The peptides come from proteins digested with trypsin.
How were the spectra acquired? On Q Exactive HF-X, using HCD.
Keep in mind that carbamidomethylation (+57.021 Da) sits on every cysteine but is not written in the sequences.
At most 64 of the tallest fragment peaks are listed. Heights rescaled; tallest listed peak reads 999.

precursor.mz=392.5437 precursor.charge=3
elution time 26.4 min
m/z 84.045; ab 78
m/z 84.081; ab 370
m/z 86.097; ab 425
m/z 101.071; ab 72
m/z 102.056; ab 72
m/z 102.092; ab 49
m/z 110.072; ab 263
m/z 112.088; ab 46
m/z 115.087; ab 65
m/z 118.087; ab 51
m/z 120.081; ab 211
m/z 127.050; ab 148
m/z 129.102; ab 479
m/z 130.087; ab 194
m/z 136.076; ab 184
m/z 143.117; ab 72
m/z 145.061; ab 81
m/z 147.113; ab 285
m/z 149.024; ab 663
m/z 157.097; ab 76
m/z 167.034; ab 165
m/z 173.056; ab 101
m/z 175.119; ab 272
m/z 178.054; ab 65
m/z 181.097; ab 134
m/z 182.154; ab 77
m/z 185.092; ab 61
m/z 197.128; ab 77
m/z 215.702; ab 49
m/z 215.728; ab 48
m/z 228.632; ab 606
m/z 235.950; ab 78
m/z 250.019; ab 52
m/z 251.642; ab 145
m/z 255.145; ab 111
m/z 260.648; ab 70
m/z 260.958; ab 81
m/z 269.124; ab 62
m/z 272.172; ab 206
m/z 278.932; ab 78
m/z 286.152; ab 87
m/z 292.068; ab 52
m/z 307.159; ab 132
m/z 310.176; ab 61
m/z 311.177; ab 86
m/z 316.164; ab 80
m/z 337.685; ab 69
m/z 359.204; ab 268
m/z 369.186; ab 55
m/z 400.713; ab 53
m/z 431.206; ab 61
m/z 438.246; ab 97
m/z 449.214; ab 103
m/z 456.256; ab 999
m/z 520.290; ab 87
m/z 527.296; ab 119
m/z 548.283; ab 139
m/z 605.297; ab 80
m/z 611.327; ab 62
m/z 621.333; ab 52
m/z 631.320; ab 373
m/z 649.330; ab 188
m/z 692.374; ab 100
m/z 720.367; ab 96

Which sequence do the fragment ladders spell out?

For precursor m/z 392.5437 and charge 3+: neutral mass 1174.609 Da.

We read the y series from the C-terminus, starting from water plus a proton (19.018):
y1 175.119: +156.101 = R
y2 272.172: +97.053 = P
y3 359.204: +87.032 = S
y4 456.256: +97.052 = P
y5 527.296: +71.040 = A
From the last y ion to the whole peptide (MH+): 648.32 = a stretch that the mass alone does not identify

b series, read from the N-terminus, beginning at a proton (1.007):
b2 286.152: +285.145 = a gap that could be E + R, or V + W
b3 449.214: +163.062 = Y
b4 548.283: +99.069 = V
b5 649.330: +101.047 = T
b6 720.367: +71.037 = A

Partial sequence: <285.145>YVTAPSPR.

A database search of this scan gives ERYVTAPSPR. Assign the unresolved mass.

Gap 285.145 -> ER (285.144)
Total: 1174.609 Da calculated, 1174.609 Da from the precursor.

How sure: 0.99
Assignments: imm E-H2O at 84.045, a1 at 102.056, imm R-NH3 at 112.088, imm Y at 136.076, internal-PS-CO at 157.097, y1 at 175.119, internal-PS at 185.092, y4++ at 228.632, y2-NH3 at 255.145, b2-NH3 at 269.124, y2 at 272.172, b2 at 286.152, b5-H2O++ at 316.164, y3 at 359.204, b3-H2O at 431.206, y4-H2O at 438.246, b3 at 449.214, y4 at 456.256, a4 at 520.290, y5 at 527.296, b4 at 548.283, a5 at 621.333, b5-H2O at 631.320, b5 at 649.330, a6 at 692.374, b6 at 720.367